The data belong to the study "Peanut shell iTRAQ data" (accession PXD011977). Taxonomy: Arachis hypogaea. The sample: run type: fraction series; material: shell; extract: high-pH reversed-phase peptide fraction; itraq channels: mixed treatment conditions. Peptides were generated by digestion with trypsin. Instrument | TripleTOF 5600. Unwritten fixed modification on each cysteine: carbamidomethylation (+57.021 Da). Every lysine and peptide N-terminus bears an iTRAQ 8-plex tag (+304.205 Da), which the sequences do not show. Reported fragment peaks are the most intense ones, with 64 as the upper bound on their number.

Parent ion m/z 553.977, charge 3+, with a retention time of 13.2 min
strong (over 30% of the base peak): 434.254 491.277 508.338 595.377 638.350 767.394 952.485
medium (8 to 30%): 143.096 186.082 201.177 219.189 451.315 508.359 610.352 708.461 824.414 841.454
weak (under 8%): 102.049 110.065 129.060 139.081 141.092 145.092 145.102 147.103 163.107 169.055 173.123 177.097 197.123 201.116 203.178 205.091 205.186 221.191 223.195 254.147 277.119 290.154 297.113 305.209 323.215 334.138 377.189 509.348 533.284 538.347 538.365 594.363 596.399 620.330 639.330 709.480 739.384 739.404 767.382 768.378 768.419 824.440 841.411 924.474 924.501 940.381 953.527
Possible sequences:
#1 EGFEGQISGK (confidence 99%)
Elemental formula: C59[13C]14H118N18[15N]2O23; Calculated mass: 1658.9089 Da; Cleavages seen: 9 of 9; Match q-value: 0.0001; Precursor neutral mass: 1658.909 Da
Explained peaks:
595.377 y3
952.485 b6
508.338 y2
638.350 b3
491.277 b2
434.254 b1
451.315 y1
708.461 y4
610.352 a3
824.414 b5
924.474 a6
334.138 internal GFE
767.382 b4
620.330 b3-H2O
277.119 internal FE